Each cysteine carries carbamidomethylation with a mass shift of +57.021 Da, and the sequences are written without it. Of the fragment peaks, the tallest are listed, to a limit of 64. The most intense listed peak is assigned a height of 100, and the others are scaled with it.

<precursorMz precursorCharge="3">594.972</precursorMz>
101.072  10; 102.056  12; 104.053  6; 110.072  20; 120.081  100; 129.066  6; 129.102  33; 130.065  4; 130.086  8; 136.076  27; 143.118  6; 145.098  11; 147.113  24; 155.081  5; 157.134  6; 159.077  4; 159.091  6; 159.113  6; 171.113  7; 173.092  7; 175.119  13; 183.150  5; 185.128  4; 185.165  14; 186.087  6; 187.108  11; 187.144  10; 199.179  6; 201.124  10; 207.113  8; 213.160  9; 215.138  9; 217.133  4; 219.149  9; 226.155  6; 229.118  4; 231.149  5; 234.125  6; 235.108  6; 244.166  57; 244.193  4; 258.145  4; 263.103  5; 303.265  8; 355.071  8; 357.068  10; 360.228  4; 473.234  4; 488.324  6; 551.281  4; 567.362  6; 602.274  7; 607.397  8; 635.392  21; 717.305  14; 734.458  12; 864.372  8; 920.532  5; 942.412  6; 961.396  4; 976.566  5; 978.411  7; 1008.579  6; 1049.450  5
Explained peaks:
mz,ion
147.113,y1+
244.166,y2+
473.234,y4+
602.274,y5+
717.305,y6+
864.372,y7+
978.411,y8+
1049.450,y9+
488.324,b4+
635.392,b5+
734.458,b6+
129.102,y1-H2O+
130.086,y1-NH3+
226.155,y2-H2O+
961.396,y8-NH3+
607.397,a5+
143.118,int VA-CO
171.113,int VA
185.165,int LV-CO
186.087,int AN
213.160,int LV
235.108,int FD-CO
263.103,int FD
360.228,int FLV
102.056,imm(E)
120.081,imm(F)
Candidate peptides:
1. KFLVFVANFDENDPK (prob. 99%)
Mods: none | Formula: C84H123N19O24 | Bond coverage: 10 of 14 | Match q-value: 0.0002 | Protein's organism: Homo sapiens | Observed mass: 1781.894 Da | Order not fixed by the main ion series: K1-V4, N12-D13

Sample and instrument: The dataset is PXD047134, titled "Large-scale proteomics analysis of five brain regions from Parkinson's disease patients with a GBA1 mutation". The sample was taken from Homo sapiens. Recorded for this sample: material: brain tissue; clinical group: idiopathic Parkinson's disease. The enzyme used for digestion was trypsin. Instrument: Q Exactive HF; fragmentation: HCD.